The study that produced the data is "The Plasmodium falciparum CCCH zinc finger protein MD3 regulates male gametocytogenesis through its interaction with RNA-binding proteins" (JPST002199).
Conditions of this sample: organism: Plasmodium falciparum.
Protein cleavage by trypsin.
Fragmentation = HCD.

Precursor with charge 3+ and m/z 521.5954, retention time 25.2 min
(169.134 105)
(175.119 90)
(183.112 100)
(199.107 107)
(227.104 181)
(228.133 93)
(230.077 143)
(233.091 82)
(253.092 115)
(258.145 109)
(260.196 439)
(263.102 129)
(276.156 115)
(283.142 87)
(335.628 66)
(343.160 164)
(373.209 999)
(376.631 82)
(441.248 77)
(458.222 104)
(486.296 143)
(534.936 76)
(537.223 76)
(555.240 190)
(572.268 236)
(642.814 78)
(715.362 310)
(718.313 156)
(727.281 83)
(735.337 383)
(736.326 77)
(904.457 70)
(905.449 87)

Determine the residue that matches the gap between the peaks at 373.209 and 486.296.
Gap 113.087: leucine or isoleucine (L/I), residue mass 113.084.

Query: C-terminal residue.
Lysine, symbol K.

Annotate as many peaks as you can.
* 276.156 = y2 +EK
* 373.209 = y3 +P
* 486.296 = y4 +I
* 715.362 = y6 +ND
* 458.222 = b4
* 572.268 = b5 +N
* 735.337 = b6 +Y
* 258.145 = y2-H2O
* 183.112 = b2-NH3
* 555.240 = b5-NH3
* 718.313 = b6-NH3
* 199.107 = int PE-CO
* 227.104 = int PE
* 228.133 = int LN
* 230.077 = int ND
* 343.160 = int LND

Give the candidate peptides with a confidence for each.
#1 KAEENYLNDIPEK: 0.99

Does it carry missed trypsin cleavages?
missed=1; after K1.

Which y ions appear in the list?
y2, y3, y4 and y6.

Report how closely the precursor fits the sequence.
Compared with the calculated m/z (521.5947), the error amounts to +1.3 ppm.

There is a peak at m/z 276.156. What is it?
Peak at m/z 276.156, assigned y2: the last 2 residues (EK), charge 1+.